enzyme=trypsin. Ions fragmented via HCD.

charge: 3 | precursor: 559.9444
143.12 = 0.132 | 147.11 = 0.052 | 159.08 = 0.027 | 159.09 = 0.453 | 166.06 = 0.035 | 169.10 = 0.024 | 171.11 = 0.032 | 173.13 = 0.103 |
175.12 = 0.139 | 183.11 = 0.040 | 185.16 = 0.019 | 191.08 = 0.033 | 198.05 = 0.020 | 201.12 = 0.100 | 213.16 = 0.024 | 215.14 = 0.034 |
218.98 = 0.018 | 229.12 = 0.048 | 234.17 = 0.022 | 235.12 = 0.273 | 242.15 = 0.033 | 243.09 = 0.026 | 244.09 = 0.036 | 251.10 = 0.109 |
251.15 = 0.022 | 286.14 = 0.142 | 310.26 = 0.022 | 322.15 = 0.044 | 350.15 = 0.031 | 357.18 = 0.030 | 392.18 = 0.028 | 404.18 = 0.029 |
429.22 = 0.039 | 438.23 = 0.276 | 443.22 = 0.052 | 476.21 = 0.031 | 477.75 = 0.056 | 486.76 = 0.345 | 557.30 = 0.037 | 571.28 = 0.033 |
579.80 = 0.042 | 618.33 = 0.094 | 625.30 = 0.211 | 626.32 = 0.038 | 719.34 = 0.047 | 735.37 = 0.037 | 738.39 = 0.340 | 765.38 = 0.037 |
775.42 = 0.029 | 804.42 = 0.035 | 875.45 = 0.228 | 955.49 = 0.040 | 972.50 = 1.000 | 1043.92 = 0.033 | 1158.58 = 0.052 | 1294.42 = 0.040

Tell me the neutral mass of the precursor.
First m/z − 1.00728, then × 3: 1676.811 Da.

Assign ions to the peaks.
{"y1": 175.12, "y4": 625.30, "y5": 738.39, "y6": 875.45, "y6++": 438.23, "y7": 972.50, "y7++": 486.76, "y8": 1158.58, "y8++": 579.80, "b3": 242.15, "b4": 357.18, "y6-H2O++": 429.22, "y7-NH3": 955.49, "y7-H2O++": 477.75, "y8-NH3++": 571.28, "internal GL-CO": 143.12, "internal GL": 171.11, "internal LD-CO": 201.12, "internal LT": 215.14, "internal LD": 229.12, "internal PH": 235.12, "internal GLD": 286.14, "internal YW-CO": 322.15, "internal YW": 350.15, "internal LDY": 392.18, "immonium W": 159.09}

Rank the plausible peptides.
AGLDYWPHLTWYR (99%)

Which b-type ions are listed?
b3 and b4.